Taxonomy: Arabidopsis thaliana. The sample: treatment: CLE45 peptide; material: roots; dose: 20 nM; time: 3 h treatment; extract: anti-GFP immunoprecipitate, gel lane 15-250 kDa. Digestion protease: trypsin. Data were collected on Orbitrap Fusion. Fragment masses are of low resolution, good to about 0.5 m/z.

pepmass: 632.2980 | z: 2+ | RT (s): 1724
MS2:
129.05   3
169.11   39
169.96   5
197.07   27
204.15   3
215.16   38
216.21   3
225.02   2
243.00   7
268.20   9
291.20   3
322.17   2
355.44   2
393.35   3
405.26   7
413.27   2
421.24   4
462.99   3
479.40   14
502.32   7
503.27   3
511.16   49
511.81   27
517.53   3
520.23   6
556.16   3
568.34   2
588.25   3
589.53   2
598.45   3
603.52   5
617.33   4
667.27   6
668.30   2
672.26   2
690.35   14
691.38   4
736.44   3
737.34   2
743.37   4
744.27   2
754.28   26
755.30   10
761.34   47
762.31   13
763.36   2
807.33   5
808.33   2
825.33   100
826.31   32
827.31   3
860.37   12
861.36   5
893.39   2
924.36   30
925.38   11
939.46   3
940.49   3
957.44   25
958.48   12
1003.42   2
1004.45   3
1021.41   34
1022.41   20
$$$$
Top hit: EIPVASM[Oxidation]DNSGK - very high
Calculated monoisotopic mass: 1262.5813 Da | Error: +0.1 ppm | Explained intensity: 55% | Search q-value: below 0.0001 | Order not shown by the fragments: E1-I2, G11-K12
Ions assigned: 204.15: y2 | 291.20: y3 | 405.26: y4 | 520.23: y5 | 667.27: y6 | 754.28: y7 | 825.33: y8 | 924.36: y9 | 1021.41: y10 | 511.16: y10^2 | 243.00: b2 | 129.05: y1-H2O | 807.33: y8-H2O | 1003.42: y10-H2O | 1004.45: y10-NH3 | 225.02: b2-H2O | 322.17: b3-H2O | 421.24: b4-H2O | 215.16: a2 | 668.30: y6 M+1 | 755.30: y7 M+1 | 826.31: y8 M+1 | 925.38: y9 M+1 | 1022.41: y10 M+1